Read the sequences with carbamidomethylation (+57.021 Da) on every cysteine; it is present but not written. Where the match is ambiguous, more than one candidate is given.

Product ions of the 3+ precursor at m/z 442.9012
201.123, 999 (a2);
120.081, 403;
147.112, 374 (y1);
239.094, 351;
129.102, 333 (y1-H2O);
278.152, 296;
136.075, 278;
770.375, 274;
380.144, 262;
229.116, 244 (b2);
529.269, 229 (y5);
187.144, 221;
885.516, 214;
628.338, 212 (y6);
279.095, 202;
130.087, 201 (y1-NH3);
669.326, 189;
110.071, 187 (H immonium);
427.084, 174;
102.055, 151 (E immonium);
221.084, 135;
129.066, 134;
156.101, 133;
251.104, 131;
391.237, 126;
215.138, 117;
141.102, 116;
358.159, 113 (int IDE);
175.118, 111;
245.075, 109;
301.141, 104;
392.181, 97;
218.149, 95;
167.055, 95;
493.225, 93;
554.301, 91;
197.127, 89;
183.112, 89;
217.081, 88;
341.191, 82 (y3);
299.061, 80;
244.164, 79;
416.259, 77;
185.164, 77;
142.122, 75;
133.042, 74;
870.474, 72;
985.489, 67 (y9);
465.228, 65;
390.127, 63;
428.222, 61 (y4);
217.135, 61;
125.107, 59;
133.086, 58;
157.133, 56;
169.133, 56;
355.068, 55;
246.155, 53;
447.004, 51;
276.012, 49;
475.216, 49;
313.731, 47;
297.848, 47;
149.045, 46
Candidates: {"DIIDELVTSGHK": "high"}
Molecular formula: C57H95N15O21; Monoisotopic mass: 1325.6827 Da; Precursor error: -0.7 ppm; Share of listed intensity explained: 35%; Backbone bonds with an ion: 7 of 11; Measured neutral mass: 1325.682 Da; Order not shown by the fragments: D1-I2, D4-L6, G10-H11

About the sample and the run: Taxon: Rattus norvegicus. Experimental condition: material: bone marrow mesenchymal stem cells (lysate); pull-down: IgG control; extract: immunoprecipitate. Digestion enzyme: trypsin. Spectra were acquired on Q Exactive. The peak lists were processed by MaxQuant, which moves fragments of known charge to their 1+ m/z.